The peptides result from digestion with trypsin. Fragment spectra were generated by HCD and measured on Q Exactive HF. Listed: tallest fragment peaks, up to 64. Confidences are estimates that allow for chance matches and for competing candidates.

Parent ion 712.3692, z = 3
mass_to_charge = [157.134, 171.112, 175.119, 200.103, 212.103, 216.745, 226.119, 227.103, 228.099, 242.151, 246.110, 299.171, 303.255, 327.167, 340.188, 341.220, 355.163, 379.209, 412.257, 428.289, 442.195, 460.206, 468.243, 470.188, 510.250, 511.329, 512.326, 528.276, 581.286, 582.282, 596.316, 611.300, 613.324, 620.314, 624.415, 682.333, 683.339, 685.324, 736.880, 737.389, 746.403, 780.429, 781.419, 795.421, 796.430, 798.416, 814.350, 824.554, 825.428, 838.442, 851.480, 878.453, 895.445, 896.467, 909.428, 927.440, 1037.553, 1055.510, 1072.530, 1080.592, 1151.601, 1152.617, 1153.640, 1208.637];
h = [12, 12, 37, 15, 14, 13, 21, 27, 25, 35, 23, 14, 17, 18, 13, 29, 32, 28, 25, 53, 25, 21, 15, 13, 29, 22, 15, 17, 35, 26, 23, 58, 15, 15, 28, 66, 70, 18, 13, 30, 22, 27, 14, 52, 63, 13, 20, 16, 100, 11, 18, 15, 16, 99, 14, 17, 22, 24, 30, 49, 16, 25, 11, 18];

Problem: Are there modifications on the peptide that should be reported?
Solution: Yes. The peptide carries the following: propionylation on K11.

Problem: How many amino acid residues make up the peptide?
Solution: Its length is 19 residues.

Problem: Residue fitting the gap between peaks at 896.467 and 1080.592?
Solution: The gap comes to 184.125. The residue that fits is lysine (K) with propionylation, residue mass 184.121.

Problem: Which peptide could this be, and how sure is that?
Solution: SGTVDPQELQK[Propionyl]ALTTMGFR, 90%

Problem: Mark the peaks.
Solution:
| m/z | ion |
|---|---|
| 175.119 | y1 |
| 379.209 | y3 |
| 510.250 | y4 |
| 611.300 | y5 |
| 825.428 | y7 |
| 896.467 | y8 |
| 1080.592 | y9 |
| 1208.637 | y10 |
| 838.442 | y14++ |
| 246.110 | b3 |
| 460.206 | b5 |
| 685.324 | b7 |
| 814.350 | b8 |
| 927.440 | b9 |
| 1055.510 | b10 |
| 620.314 | b11++ |
| 878.453 | y8-H2O |
| 596.316 | y10-NH3++ |
| 781.419 | y13-NH3++ |
| 228.099 | b3-H2O |
| 327.167 | b4-H2O |
| 442.195 | b5-H2O |
| 909.428 | b9-H2O |
| 226.119 | int. PQ |
| 242.151 | int. LQ |
| 355.163 | int. PQE |
| 468.243 | int. PQEL |
| 470.188 | int. DPQE |
| 780.429 | int. PQELQK[Propionyl] |

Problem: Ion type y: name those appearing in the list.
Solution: y1, y3, y4, y5, y7, y8, y9, y10 and y14.

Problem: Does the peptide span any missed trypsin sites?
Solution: Missed cleavages: none.

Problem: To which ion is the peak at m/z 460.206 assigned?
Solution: At m/z 460.206: b5, corresponding to the first 5 residues (SGTVD), charge 1+.